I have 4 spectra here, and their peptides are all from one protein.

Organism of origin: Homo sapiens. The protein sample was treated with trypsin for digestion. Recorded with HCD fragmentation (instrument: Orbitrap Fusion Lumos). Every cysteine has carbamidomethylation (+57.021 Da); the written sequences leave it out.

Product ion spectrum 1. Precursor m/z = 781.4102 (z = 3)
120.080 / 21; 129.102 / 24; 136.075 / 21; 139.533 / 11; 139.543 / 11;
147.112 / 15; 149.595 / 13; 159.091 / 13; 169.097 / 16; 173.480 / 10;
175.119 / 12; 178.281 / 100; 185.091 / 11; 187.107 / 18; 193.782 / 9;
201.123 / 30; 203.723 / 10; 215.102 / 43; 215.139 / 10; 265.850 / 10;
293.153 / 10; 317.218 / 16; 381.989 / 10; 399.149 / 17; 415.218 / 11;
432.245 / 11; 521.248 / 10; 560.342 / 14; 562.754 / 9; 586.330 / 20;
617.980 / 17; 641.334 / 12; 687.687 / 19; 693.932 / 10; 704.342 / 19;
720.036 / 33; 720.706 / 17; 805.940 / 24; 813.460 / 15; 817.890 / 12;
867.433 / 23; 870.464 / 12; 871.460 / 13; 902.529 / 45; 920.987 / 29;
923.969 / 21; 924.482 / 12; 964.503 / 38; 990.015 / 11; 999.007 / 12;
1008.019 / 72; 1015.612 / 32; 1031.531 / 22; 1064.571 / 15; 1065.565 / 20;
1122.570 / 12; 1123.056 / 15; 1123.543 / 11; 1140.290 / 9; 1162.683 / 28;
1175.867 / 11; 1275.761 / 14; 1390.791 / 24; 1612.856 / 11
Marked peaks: {"120.080": "immonium F", "129.102": "y1-18", "136.075": "immonium Y", "147.112": "y1", "187.107": "a2", "201.123": "internal IS", "215.102": "b2", "215.139": "internal IT", "317.218": "y3", "415.218": "b4", "432.245": "y4", "560.342": "y5", "805.940": "y14(2+)", "870.464": "y15(2+)", "902.529": "y8", "920.987": "y16(2+)", "964.503": "y17(2+)", "999.007": "y18-18(2+)", "1008.019": "y18(2+)", "1015.612": "y9", "1162.683": "y10", "1275.761": "y11", "1390.791": "y12"}
Suggested sequence: VDISSTEGYDLFITQLKDGLK
Conf.: secure

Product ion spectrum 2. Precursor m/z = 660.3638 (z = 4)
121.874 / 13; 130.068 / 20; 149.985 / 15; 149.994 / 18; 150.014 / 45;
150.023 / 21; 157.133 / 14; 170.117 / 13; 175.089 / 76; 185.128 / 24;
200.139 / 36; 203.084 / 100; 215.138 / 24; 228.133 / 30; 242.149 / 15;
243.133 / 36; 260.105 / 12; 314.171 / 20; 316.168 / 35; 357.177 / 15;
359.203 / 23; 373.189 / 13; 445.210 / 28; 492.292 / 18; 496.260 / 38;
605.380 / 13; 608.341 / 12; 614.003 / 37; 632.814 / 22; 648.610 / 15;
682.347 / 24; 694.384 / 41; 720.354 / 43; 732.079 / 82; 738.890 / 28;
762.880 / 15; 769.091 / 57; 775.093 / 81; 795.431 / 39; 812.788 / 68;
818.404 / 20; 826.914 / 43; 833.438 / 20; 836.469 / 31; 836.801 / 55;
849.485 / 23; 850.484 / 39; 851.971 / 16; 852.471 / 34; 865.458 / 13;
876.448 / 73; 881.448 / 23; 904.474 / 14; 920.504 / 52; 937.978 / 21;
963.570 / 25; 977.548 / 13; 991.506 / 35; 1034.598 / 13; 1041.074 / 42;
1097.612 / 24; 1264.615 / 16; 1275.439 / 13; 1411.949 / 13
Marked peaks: {"157.133": "internal AL-28", "175.089": "a2", "185.128": "internal AL", "203.084": "b2", "215.138": "internal LE-28", "242.149": "internal IGA", "243.133": "internal LE", "260.105": "internal VC", "314.171": "internal ALE", "316.168": "b3", "359.203": "y3", "373.189": "internal LVC", "445.210": "b4", "496.260": "y4", "614.003": "y16(3+)", "632.814": "y11(2+)", "682.347": "y12(2+)", "694.384": "y19(3+)", "720.354": "y6", "732.079": "y20(3+)", "738.890": "y13(2+)", "775.093": "y21(3+)", "795.431": "y14(2+)", "812.788": "y22(3+)", "833.438": "y7", "836.469": "y23(3+)", "836.801": "y23(3+)+i", "851.971": "y15(2+)", "904.474": "y8", "920.504": "y16(2+)", "991.506": "y9", "1041.074": "y19(2+)", "1097.612": "y20(2+)", "1264.615": "y11"}
Suggested sequence: MALEIGALHLILVCLSALSHHSPR
Conf.: secure

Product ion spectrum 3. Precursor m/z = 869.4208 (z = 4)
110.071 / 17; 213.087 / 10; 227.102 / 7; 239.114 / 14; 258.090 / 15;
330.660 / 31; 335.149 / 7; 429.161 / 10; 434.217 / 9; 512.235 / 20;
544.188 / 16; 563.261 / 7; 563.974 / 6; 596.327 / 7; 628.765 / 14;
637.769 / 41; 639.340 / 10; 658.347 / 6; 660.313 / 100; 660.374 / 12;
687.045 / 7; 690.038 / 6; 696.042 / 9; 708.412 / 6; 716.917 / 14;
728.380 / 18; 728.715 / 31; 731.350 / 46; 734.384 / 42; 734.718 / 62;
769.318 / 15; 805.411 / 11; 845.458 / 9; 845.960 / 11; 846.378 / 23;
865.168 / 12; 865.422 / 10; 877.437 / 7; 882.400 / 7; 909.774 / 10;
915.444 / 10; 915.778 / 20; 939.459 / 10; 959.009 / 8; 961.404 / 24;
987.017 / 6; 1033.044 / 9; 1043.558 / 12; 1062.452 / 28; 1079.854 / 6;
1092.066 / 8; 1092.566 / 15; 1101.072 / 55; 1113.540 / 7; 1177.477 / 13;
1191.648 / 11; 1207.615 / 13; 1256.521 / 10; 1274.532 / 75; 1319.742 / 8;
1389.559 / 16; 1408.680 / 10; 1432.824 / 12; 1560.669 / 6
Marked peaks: {"110.071": "immonium H", "213.087": "internal DP", "227.102": "internal PE", "239.114": "b2", "258.090": "internal PC", "330.660": "y5(2+)", "335.149": "y2", "429.161": "internal DPDT", "434.217": "y3", "512.235": "internal PEGLD", "544.188": "internal PDTDD", "563.261": "y4", "563.974": "b14(3+)", "596.327": "b10(2+)", "628.765": "y11-18(2+)", "637.769": "y11(2+)", "639.340": "b16(3+)", "658.347": "b17(3+)", "660.313": "y5", "660.374": "b11(2+)", "696.042": "b18(3+)", "716.917": "b12(2+)", "731.350": "y6", "734.384": "b19(3+)", "734.718": "b19(3+)+i", "845.458": "b14(2+)", "845.960": "b14(2+)+i", "846.378": "y7", "865.168": "parent-17(4+)", "865.422": "parent-17(4+)+i", "915.444": "b24(3+)", "915.778": "b24(3+)+i", "961.404": "y8", "987.017": "b17(2+)", "1043.558": "b18(2+)", "1062.452": "y9", "1092.066": "b19-18(2+)", "1092.566": "b19-17(2+)", "1101.072": "b19(2+)", "1177.477": "y10", "1191.648": "b10", "1256.521": "y11-18", "1274.532": "y11", "1319.742": "b11", "1389.559": "y12", "1432.824": "b12"}
Suggested sequence: HTAQLREELLKLPCPEGLDPDTDDAPEVCR
Conf.: secure

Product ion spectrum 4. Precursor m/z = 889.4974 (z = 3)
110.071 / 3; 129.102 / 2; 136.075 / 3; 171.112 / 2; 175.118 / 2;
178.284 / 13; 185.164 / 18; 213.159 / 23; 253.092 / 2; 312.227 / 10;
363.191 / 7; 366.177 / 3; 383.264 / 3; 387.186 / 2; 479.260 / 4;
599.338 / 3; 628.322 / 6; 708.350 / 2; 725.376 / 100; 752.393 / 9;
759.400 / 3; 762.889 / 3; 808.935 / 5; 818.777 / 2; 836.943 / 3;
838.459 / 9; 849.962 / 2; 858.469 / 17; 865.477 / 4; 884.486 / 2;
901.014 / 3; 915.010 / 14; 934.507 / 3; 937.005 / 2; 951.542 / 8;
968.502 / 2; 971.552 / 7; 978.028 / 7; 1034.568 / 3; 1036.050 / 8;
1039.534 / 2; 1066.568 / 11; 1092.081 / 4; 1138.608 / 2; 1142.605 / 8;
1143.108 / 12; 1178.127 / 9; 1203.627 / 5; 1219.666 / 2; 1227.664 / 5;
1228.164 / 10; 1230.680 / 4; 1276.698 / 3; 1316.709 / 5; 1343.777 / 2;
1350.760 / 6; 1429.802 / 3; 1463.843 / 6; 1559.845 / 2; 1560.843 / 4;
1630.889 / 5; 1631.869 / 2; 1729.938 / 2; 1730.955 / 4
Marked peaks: {"110.071": "immonium H", "171.112": "internal VA", "175.118": "y1", "185.164": "a2", "213.159": "b2", "253.092": "internal HD", "312.227": "b3", "363.191": "y6(2+)", "366.177": "internal LHD", "383.264": "b4", "387.186": "internal VATD", "479.260": "internal ILHD", "599.338": "b6", "628.322": "y5", "708.350": "y6-17", "725.376": "y6", "818.777": "y22(3+)", "838.459": "y7", "858.469": "b16(2+)", "915.010": "b17(2+)", "934.507": "y16(2+)", "951.542": "y8", "971.552": "b18(2+)", "978.028": "y17(2+)", "1034.568": "y18(2+)", "1066.568": "y9", "1092.081": "y19(2+)", "1142.605": "y20(2+)", "1143.108": "y20(2+)+i", "1178.127": "y21(2+)", "1203.627": "y10", "1219.666": "b12-18", "1227.664": "y22(2+)", "1228.164": "y22(2+)+i", "1316.709": "y11", "1350.760": "b13", "1429.802": "y12", "1463.843": "b14"}
Suggested sequence: LVVATDISTHSLILHDLIPPPVCR
Conf.: secure

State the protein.
Dual E2 ubiquitin-conjugating enzyme/E3 ubiquitin-protein ligase BIRC6 (BIRC6, Q9NR09).